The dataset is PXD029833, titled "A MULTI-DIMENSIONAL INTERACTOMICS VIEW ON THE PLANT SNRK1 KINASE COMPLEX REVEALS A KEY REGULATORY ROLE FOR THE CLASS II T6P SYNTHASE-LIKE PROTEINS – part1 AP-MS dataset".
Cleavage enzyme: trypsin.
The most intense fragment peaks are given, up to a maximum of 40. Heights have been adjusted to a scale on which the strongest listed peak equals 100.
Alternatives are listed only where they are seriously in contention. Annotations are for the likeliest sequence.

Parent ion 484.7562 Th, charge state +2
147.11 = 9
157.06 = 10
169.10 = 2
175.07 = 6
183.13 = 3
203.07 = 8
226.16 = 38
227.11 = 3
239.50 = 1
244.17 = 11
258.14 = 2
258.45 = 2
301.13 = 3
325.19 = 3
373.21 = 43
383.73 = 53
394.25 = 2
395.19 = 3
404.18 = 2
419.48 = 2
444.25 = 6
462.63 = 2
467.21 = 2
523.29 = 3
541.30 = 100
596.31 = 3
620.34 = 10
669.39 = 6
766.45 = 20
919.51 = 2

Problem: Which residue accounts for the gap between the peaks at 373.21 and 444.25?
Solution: The residue mass of alanine (A) is 71.04, which matches the gap of 71.04.

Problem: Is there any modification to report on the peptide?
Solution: No modification to report.

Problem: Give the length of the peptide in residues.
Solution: It has 9 residues.

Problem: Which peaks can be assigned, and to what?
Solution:
| m/z | ion |
|---|---|
| 147.11 | y(1) |
| 169.10 | int. PA |
| 175.07 | a(2) |
| 203.07 | b(2) |
| 226.16 | int. PK |
| 258.14 | y(2)-H2O |
| 373.21 | y(3) |
| 383.73 | y(7)++ |
| 394.25 | int. PKPA |
| 395.19 | int. PAPE |
| 444.25 | y(4) |
| 523.29 | y(5)-H2O |
| 541.30 | y(5) |
| 596.31 | b(6) |
| 620.34 | int. PKPAPE |
| 669.39 | y(6) |
| 766.45 | y(7) |

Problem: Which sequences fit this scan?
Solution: SDPKPAPEK, probability 99%

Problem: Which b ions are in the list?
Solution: b2 and b6.

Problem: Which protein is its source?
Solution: Protein TIC110, chloroplastic (TIC110, Q8LPR9), residues 971 to 979; the same sequence is also encoded elsewhere (other genes: 3).

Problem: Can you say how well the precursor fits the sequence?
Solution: The theoretical value, m/z 484.7560, yields a relative error of +0.4 ppm.